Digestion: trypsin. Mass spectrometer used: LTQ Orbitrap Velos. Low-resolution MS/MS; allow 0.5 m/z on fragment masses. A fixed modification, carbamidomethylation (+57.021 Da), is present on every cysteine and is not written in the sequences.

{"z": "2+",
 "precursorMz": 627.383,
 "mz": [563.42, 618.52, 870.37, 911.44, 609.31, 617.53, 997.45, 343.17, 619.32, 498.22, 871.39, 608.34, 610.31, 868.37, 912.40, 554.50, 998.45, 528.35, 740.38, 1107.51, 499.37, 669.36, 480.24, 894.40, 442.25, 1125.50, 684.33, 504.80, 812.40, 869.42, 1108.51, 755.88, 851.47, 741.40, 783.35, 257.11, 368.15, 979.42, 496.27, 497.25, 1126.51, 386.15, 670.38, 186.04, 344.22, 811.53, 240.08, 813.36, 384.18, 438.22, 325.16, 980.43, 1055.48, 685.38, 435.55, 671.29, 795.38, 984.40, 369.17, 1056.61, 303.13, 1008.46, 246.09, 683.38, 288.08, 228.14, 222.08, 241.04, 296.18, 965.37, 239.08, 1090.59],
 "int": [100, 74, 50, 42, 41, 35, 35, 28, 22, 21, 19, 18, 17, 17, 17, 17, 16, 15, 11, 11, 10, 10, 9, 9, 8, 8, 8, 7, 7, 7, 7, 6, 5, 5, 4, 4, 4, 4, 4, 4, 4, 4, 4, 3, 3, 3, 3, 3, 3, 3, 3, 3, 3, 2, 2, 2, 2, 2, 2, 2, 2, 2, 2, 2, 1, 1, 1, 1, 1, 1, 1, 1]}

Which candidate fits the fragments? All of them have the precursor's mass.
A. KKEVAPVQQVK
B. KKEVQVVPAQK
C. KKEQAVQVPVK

The answer is C, KKEQAVQVPVK.

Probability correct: 99%
Assigned peaks:
ion	m/z
y10^2	563.42
prec-H2O^2	618.52
b8	911.44
y9	997.45
y3	343.17
y8	868.37
b8 13C	912.40
b10^2 or y10-H2O^2	554.50
y9 13C	998.45
y7	740.38
b10	1107.51
y6	669.36
b8-NH3	894.40
y4	442.25
y10	1125.50
b6	684.33
b7	812.40
y8 13C	869.42
y8-NH3	851.47
y7 13C	741.40
b2	257.11
b3-H2O	368.15
y9-H2O	979.42
b4-H2O	496.27
b4-NH3	497.25
y10 13C	1126.51
b3	386.15
y6 13C	670.38
b2-NH3	240.08
b7 13C	813.36
y3-H2O	325.16
b6 13C	685.38
b7-NH3	795.38
b9	1008.46
y2	246.09
b2-H2O	239.08
b10-NH3	1090.59